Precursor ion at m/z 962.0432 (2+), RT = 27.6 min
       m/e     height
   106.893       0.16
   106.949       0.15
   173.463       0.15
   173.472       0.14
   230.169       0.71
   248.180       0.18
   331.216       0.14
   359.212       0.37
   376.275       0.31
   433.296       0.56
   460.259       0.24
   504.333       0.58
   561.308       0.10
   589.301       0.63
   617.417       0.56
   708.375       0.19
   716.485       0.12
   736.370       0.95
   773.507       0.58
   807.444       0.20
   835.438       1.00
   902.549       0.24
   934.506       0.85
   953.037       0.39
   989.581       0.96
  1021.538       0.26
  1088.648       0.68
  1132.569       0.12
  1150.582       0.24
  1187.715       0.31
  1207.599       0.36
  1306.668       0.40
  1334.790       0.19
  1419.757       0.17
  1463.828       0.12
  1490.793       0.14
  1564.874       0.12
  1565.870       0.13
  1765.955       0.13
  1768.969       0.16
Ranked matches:
- [+229.1629]-ETEFVVSEGVLAGK[+229.1629] [99%]
Modifications: a TMT 6/10/11-plex tag on the N-terminus and a TMT 6/10/11-plex tag on K14
Formula: C81[13C]8H145N17[15N]2O27
Precursor error: -2.5 ppm
Matched intensity: 92%
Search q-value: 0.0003
From protein: Dipeptidyl peptidase 3 (CTHT_0009590, G0S0D1)
Protein positions: 228-241
Species: Chaetomium thermophilum
Precursor neutral mass: 1922.072 Da
Order not fixed by the main ion series: none
Fragment assignments:
- 376.275: y(1)
- 433.296: y(2)
- 504.333: y(3)
- 617.417: y(4)
- 716.485: y(5)
- 773.507: y(6)
- 902.549: y(7)
- 989.581: y(8)
- 1088.648: y(9)
- 1187.715: y(10)
- 1334.790: y(11)
- 1463.828: y(12)
- 1564.874: y(13)
- 359.212: b(1)
- 460.259: b(2)
- 589.301: b(3)
- 736.370: b(4)
- 835.438: b(5)
- 934.506: b(6)
- 1021.538: b(7)
- 1150.582: b(8)
- 1207.599: b(9)
- 1306.668: b(10)
- 1419.757: b(11)
- 1490.793: b(12)
- 1132.569: b(8)-H2O
- 331.216: a(1)
- 561.308: a(3)
- 708.375: a(4)
- 807.444: a(5)
- 953.037: precursor-H2O++
- 230.169: whole tag
- 1565.870: y(13) M+1

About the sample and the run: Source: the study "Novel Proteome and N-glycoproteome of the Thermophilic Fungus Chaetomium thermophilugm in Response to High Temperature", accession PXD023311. The sample originates from Thermochaetoides thermophila. Sample conditions: strain: CGMCC 3.17990; material: mycelium; medium: CCM medium; time: 3 days growth; temperature: 30, 50 and 55 °C mixed in one TMT set; fraction: 13. The digestion used trypsin. Recorded with HCD fragmentation (instrument: Q Exactive Plus).